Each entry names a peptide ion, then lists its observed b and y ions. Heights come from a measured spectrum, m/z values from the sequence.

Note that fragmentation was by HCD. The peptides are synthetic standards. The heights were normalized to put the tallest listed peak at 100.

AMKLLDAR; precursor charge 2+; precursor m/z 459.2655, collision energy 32
pic 175.119 / 14 <y1>
pic 203.085 / 5 <b2>
pic 246.156 / 100 <y2>
pic 331.180 / 3 <b3>
pic 358.227 / 22 <y6 2+>
pic 361.183 / 11 <y3>
pic 423.747 / 7 <y7 2+>
pic 444.264 / 12 <b4>
pic 474.267 / 34 <y4>
pic 557.348 / 1 <b5>
pic 587.351 / 71 <y5>
pic 672.375 / 3 <b6>
pic 715.446 / 41 <y6>
pic 743.412 / 2 <b7>
pic 846.487 / 2 <y7>

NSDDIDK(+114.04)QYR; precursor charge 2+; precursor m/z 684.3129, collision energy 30
pic 175.119 / 27 <y1>
pic 202.082 / 38 <b2>
pic 317.109 / 9 <b3>
pic 338.182 / 29 <y2>
pic 432.136 / 32 <b4>
pic 466.241 / 32 <y3>
pic 468.749 / 7 <y6 2+>
pic 545.220 / 7 <b5>
pic 583.775 / 15 <y8 2+>
pic 627.291 / 49 <y9 2+>
pic 708.379 / 36 <y4>
pic 823.406 / 100 <y5>
pic 936.490 / 33 <y6>
pic 1051.517 / 44 <y7>
pic 1166.544 / 47 <y8>

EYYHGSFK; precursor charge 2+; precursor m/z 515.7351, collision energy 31
pic 147.113 / 43 <y1>
pic 288.150 / 46 <y5 2+>
pic 293.113 / 23 <b2>
pic 294.181 / 14 <y2>
pic 369.682 / 37 <y6 2+>
pic 381.213 / 15 <y3>
pic 438.235 / 100 <y4>
pic 451.214 / 28 <y7 2+>
pic 575.294 / 76 <y5>
pic 593.235 / 4 <b4>
pic 650.257 / 4 <b5>
pic 737.289 / 11 <b6>
pic 738.357 / 80 <y6>
pic 884.357 / 10 <b7>
pic 901.420 / 10 <y7>

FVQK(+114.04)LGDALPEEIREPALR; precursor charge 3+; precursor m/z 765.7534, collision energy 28
pic 175.119 / 4 <y1>
pic 247.144 / 7 <b2>
pic 288.203 / 1 <y2>
pic 375.203 / 8 <b3>
pic 427.764 / 4 <y7 2+>
pic 456.293 / 5 <y4>
pic 492.285 / 2 <y8 2+>
pic 605.333 / 20 <y10 2+>
pic 617.341 / 9 <b4>
pic 661.875 / 6 <y11 2+>
pic 697.394 / 28 <y12 2+>
pic 730.425 / 11 <b5>
pic 754.907 / 10 <y13 2+>
pic 783.418 / 100 <y14 2+>
pic 787.446 / 1 <b6>
pic 839.960 / 67 <y15 2+>
pic 902.473 / 1 <b7>
pic 961.029 / 32 <y16 2+>
pic 973.510 / 1 <b8>
pic 1025.058 / 15 <y17 2+>
pic 1086.594 / 2 <b9>

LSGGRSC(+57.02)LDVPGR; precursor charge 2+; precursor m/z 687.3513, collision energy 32
pic 175.119 / 13 <y1>
pic 201.123 / 3 <b2>
pic 232.140 / 2 <y2>
pic 329.193 / 24 <y3>
pic 428.262 / 100 <y4>
pic 471.267 / 3 <b5>
pic 473.724 / 2 <b9 2+>
pic 523.258 / 1 <b10 2+>
pic 543.289 / 2 <y5>
pic 587.293 / 3 <y11 2+>
pic 630.809 / 1 <y12 2+>
pic 656.373 / 3 <y6>
pic 816.403 / 4 <y7>
pic 831.414 / 1 <b8>
pic 903.435 / 9 <y8>
pic 946.441 / 98 <b9>
pic 1045.510 / 17 <b10>
pic 1199.584 / 4 <b12>

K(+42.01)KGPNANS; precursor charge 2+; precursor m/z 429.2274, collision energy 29
pic 106.050 / 14 <y1>
pic 220.093 / 35 <y2>
pic 299.208 / 57 <b2>
pic 319.685 / 38 <b6 2+>
pic 567.325 / 47 <b5>
pic 638.362 / 100 <b6>
pic 752.405 / 15 <b7>

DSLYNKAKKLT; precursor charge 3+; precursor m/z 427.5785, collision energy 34
pic 120.066 / 48 <y1>
pic 203.066 / 32 <b2>
pic 233.150 / 15 <y2>
pic 280.692 / 2 <y5 2+>
pic 316.150 / 2 <b3>
pic 344.739 / 7 <y6 2+>
pic 361.245 / 13 <y3>
pic 401.761 / 34 <y7 2+>
pic 483.293 / 100 <y8 2+>
pic 489.340 / 10 <y4>
pic 539.835 / 36 <y9 2+>
pic 560.377 / 15 <y5>
pic 581.335 / 3 <b10 2+>
pic 583.351 / 22 <y10 2+>
pic 688.472 / 10 <y6>
pic 802.515 / 8 <y7>
pic 965.578 / 3 <y8>

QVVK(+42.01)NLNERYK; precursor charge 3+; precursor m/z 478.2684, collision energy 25
pic 147.113 / 2 <y1>
pic 228.134 / 5 <b2>
pic 233.642 / 2 <y3 2+>
pic 310.176 / 6 <y2>
pic 327.203 / 3 <b3>
pic 355.185 / 4 <y5 2+>
pic 411.727 / 9 <y6 2+>
pic 466.277 / 4 <y3>
pic 468.749 / 46 <y7 2+>
pic 553.801 / 88 <y8 2+>
pic 595.320 / 8 <y4>
pic 603.336 / 100 <y9 2+>
pic 611.351 / 1 <b5>
pic 643.846 / 4 <b10 2+>
pic 652.870 / 8 <y10 2+>
pic 709.363 / 13 <y5>
pic 822.447 / 3 <y6>
pic 936.490 / 4 <y7>

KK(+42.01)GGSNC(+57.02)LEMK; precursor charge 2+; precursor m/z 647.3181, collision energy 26
pic 147.113 / 93 <y1>
pic 278.153 / 73 <y2>
pic 299.208 / 50 <b2>
pic 387.682 / 7 <b7 2+>
pic 407.196 / 13 <y3>
pic 444.224 / 10 <b8 2+>
pic 500.283 / 20 <b5>
pic 508.745 / 20 <b9 2+>
pic 583.271 / 67 <y10 2+>
pic 614.326 / 7 <b6>
pic 680.311 / 3 <y5>
pic 774.356 / 10 <b7>
pic 881.386 / 10 <y7>
pic 887.440 / 13 <b8>
pic 938.407 / 10 <y8>
pic 995.428 / 100 <y9>
pic 1016.483 / 67 <b9>
pic 1165.534 / 77 <y10>

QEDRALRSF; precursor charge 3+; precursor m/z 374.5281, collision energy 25
pic 166.086 / 15 <y1>
pic 253.118 / 7 <y2>
pic 261.655 / 2 <y4 2+>
pic 297.174 / 1 <y5 2+>
pic 357.182 / 2 <b6 2+>
pic 375.224 / 66 <y6 2+>
pic 409.219 / 62 <y3>
pic 432.738 / 100 <y7 2+>
pic 478.749 / 2 <b8 2+>
pic 497.259 / 57 <y8 2+>
pic 522.303 / 38 <y4>
pic 593.341 / 20 <y5>